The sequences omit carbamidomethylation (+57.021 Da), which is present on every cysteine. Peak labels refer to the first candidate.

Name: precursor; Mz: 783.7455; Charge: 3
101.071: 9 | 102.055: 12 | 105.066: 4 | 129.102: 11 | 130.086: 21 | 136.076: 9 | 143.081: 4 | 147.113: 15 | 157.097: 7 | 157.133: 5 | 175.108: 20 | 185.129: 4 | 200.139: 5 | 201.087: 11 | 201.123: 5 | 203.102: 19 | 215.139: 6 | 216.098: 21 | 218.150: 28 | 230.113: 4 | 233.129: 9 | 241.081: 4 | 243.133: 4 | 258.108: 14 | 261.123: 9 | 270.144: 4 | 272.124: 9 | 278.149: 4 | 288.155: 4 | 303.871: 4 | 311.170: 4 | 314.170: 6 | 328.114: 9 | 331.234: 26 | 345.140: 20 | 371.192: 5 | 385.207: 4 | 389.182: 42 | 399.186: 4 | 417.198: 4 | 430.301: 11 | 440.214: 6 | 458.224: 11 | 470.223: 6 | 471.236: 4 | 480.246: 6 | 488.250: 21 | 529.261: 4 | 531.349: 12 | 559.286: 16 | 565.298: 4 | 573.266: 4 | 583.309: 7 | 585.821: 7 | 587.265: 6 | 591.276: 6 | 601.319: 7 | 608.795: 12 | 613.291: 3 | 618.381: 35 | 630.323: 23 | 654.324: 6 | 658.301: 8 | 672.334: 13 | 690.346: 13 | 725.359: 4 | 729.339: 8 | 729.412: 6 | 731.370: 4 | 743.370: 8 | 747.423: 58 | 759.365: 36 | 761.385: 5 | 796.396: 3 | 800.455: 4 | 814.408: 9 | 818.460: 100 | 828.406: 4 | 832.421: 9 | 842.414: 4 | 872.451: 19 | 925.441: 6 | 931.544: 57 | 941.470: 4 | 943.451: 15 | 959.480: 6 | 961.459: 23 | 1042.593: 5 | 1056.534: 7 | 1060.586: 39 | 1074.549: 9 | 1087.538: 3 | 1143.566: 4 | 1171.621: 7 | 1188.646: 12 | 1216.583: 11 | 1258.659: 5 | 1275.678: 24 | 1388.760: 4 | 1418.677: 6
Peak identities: 101.071: Q immonium | 102.055: E immonium | 129.102: y1-H2O | 130.086: y1-NH3 | 136.076: Y immonium | 143.081: int. AA | 147.113: y1 | 157.133: int. LA-CO | 175.108: a2 | 185.129: int. LA | 200.139: y2-H2O | 201.087: int. AE | 201.123: y2-NH3 | 203.102: b2 | 215.139: int. EI-CO | 216.098: int. SQ | 218.150: y2 | 230.113: int. QE-CO | 233.129: int. PY-CO | 243.133: int. EI | 258.108: int. QE | 261.123: int. PY | 270.144: int. STV-H2O | 272.124: int. AAE | 288.155: int. STV | 314.170: int. AEI | 331.234: y3 | 345.140: int. SQE | 371.192: int. QEL | 385.207: int. AAEI | 389.182: int. PYQ | 417.198: int. ESTV | 430.301: y4 | 458.224: int. EISQ | 488.250: int. PYQV | 531.349: y5 | 559.286: int. PYQVA | 573.266: b5-H2O | 585.821: y11-H2O^2 | 591.276: b5 | 618.381: y6 | 630.323: int. PYQVAA | 672.334: b6-H2O | 690.346: b6 | 729.412: y7-H2O | 743.370: b7-H2O | 747.423: y7 | 761.385: b7 | 800.455: y8-H2O | 814.408: b8-H2O | 818.460: y8 | 832.421: b8 | 931.544: y9 | 943.451: b9-H2O | 961.459: b9 | 1056.534: b10-H2O | 1060.586: y10 | 1074.549: b10 | 1143.566: b11-H2O | 1171.621: y11-NH3 | 1188.646: y11 | 1258.659: y12-NH3 | 1275.678: y12 | 1388.760: y13 | 1418.677: b13
Interpretation: TTPYQVAAEISQELAESTVIAK
Confidence: very high
Also possible: nothing close
PTMs: none
Formula: C103H169N25O37
Theoretical neutral mass: 2348.2111 Da
Backbone bonds with an ion: 18 of 21
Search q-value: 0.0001
From protein: Threonine--tRNA ligase 2, cytoplasmic (TARS3, A2RTX5)
Position in protein: 179-200
Precursor neutral mass: 2348.215 Da
Order not fixed by the main ion series: P3-Q5

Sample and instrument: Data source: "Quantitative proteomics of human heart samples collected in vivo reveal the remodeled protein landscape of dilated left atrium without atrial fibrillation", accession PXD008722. Taxon: Homo sapiens. The peptides come from proteins digested with trypsin. Spectra were acquired by HCD fragmentation; the instrument was Q Exactive.